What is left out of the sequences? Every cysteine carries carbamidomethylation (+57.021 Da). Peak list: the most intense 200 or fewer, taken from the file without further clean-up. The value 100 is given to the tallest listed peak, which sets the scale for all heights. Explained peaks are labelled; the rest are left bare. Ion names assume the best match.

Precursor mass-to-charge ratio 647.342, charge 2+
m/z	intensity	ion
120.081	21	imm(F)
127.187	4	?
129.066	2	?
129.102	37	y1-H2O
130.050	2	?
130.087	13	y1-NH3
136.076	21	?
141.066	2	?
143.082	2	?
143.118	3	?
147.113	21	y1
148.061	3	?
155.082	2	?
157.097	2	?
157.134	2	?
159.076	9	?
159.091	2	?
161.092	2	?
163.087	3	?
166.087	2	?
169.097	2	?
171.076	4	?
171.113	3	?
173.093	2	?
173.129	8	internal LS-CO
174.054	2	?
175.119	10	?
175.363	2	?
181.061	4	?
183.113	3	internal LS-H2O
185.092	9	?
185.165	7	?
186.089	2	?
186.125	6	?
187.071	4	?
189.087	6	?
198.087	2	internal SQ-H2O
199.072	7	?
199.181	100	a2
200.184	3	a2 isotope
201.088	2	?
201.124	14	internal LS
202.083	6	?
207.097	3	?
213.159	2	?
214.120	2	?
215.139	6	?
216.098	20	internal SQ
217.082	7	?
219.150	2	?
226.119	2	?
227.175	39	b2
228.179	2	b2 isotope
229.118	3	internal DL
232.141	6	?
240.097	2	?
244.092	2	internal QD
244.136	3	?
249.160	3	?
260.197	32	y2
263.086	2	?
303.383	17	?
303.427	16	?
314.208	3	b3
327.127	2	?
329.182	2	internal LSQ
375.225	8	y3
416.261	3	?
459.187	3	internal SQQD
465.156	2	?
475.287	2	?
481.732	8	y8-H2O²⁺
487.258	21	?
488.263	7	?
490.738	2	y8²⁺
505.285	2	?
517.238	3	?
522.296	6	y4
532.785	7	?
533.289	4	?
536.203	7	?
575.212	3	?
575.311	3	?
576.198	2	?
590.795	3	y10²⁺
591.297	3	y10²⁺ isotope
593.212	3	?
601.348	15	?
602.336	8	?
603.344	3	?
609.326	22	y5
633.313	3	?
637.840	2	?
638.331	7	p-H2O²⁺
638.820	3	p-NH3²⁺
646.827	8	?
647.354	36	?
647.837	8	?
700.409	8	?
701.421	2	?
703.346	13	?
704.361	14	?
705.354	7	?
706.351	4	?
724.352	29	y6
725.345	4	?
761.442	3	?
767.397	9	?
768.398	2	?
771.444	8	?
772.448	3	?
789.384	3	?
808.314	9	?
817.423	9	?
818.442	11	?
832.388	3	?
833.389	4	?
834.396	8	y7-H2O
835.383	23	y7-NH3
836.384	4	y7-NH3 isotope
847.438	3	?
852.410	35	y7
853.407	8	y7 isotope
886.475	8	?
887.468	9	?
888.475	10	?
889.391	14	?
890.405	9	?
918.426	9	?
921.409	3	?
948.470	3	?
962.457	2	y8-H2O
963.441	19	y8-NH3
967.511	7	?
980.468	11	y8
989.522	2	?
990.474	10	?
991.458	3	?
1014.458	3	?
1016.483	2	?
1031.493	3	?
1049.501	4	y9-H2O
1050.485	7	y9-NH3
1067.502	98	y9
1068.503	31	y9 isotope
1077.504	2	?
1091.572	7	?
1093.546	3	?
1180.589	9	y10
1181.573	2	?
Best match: LLSQQDSFDLK (99%)
Calculated monoisotopic mass: 1292.6612 Da | Share of listed intensity explained: 53% | Neutral mass: 1292.669 Da

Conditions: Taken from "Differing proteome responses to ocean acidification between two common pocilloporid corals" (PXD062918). This one is from Stylophora pistillata. Sample conditions: material: whole body tissue; treatment: seawater pCO2 ~480 ppm (control); time: 62 days; medium: seawater at 28 C; method: Q Exactive HF, label-free. Peptides were produced with trypsin as the protease. Tandem mass spectra were obtained by HCD.